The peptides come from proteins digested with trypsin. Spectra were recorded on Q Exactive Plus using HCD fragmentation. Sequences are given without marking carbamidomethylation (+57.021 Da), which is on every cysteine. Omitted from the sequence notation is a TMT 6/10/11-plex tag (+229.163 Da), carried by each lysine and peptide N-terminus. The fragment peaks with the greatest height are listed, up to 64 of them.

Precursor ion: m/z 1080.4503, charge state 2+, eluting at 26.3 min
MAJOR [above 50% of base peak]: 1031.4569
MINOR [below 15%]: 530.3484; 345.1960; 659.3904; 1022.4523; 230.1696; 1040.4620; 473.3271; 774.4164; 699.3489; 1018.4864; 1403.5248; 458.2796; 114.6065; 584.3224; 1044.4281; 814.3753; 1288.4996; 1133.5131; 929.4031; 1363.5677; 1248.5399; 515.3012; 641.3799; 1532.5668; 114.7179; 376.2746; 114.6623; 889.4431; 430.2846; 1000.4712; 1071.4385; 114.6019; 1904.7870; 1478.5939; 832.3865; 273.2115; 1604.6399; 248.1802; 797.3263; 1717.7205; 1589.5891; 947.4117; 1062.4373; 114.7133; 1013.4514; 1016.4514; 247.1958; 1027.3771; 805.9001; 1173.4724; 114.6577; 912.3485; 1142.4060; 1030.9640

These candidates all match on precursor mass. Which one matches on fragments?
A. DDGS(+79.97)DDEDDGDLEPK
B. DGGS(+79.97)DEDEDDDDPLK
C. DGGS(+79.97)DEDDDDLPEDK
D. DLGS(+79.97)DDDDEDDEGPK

The answer is DLGS(+79.97)DDDDEDDEGPK, option D. Matching b and y ions: 3 for A, 2 for B, 2 for C and 18 for D.

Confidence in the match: very high
Peak annotations: 376.2746 (y1 +K), 473.3271 (y2 +P), 530.3484 (y3 +G), 659.3904 (y4 +E), 774.4164 (y5 +D), 889.4431 (y6 +D), 1018.4864 (y7 +E), 1133.5131 (y8 +D), 1248.5399 (y9 +D), 1363.5677 (y10 +D), 1478.5939 (y11 +D), 345.1960 (b1 +D), 458.2796 (b2 +L), 515.3012 (b3 +G), 797.3263 (b5 +S(+79.97)D), 912.3485 (b6 +D), 1027.3771 (b7 +D), 1142.4060 (b8 +D), 641.3799 (y4-H2O), 1000.4712 (y7-H2O), 1604.6399 (y13-H3PO4), 1717.7205 (y14-H3PO4), 584.3224 (b4-H3PO4), 699.3489 (b5-H3PO4), 814.3753 (b6-H3PO4), 929.4031 (b7-H3PO4), 1044.4281 (b8-H3PO4), 1173.4724 (b9-H3PO4), 1288.4996 (b10-H3PO4), 1403.5248 (b11-H3PO4), 1532.5668 (b12-H3PO4), 1589.5891 (b13-H3PO4), 430.2846 (a2), 1031.4569 (prec-H3PO4²⁺), 1071.4385 (prec-H2O²⁺), 230.1696 (intact tag)